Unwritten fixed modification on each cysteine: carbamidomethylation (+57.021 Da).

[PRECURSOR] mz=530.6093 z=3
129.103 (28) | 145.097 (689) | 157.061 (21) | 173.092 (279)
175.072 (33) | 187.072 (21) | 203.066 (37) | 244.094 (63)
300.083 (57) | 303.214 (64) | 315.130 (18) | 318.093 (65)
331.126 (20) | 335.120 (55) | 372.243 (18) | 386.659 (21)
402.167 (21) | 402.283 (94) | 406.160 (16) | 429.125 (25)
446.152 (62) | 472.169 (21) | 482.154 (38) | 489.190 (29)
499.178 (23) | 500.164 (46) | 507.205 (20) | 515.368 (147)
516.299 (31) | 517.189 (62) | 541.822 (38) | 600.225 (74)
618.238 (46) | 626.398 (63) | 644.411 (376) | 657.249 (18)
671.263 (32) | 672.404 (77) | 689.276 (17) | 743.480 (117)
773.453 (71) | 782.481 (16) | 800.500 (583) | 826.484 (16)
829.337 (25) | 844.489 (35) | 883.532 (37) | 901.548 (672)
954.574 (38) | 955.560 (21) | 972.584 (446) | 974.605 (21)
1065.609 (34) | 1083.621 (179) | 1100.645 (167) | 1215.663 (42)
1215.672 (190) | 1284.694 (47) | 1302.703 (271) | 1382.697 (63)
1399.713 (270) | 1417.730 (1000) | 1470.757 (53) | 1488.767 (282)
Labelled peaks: 303.21 y2 +RK | 402.28 y3 +V | 515.37 y4 +I | 644.41 y5 +E | 743.48 y6 +V | 372.24 y6^2 | 800.50 y7 +G | 901.55 y8 +T | 972.58 y9 +A | 1100.65 y10 +Q | 1215.67 y11 +D | 1302.70 y12 +S | 1417.73 y13 +N[Deamidated] | 1488.77 y14 +A | 173.09 b2 +TA | 618.24 b6 | 689.28 b7 +A | 129.10 y1-H2O | 626.40 y5-H2O | 883.53 y8-H2O | 954.57 y9-H2O | 955.56 y9-NH3 | 1083.62 y10-NH3 | 541.82 y10-H2O^2 | 1284.69 y12-H2O | 1399.71 y13-H2O | 1470.76 y14-H2O | 472.17 b5-H2O | 600.23 b6-H2O | 671.26 b7-H2O | 829.34 b9-H2O | 145.10 a2 | 175.07 internal N[Deamidated]S-CO | 187.07 internal AN[Deamidated] | 203.07 internal N[Deamidated]S | 244.09 internal DQ | 300.08 internal N[Deamidated]SD-H2O | 315.13 internal DQA | 318.09 internal N[Deamidated]SD | 331.13 internal SDQ | 446.15 internal N[Deamidated]SDQ
Possible identities: {"TAN[Deamidated]SDQATGVEIVRK": "very high, 99%"}
Formula: C65H112N20O26
Theoretical neutral mass: 1588.8057 Da
Bonds covered: 13 of 14
Order taken from the database: R14-K15

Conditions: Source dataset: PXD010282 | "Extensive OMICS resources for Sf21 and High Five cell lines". Organisms in this study: Spodoptera frugiperda and Trichoplusia ni. Recorded for this sample: strain: High Five; material: cells; extract: tryptic peptides, high pH reversed-phase prefractionated; method: MaxQuant Andromeda peak list, HCD FTMS. The proteins had been digested by trypsin. Fragment peaks have been charge-reduced to 1+ wherever their charge could be determined.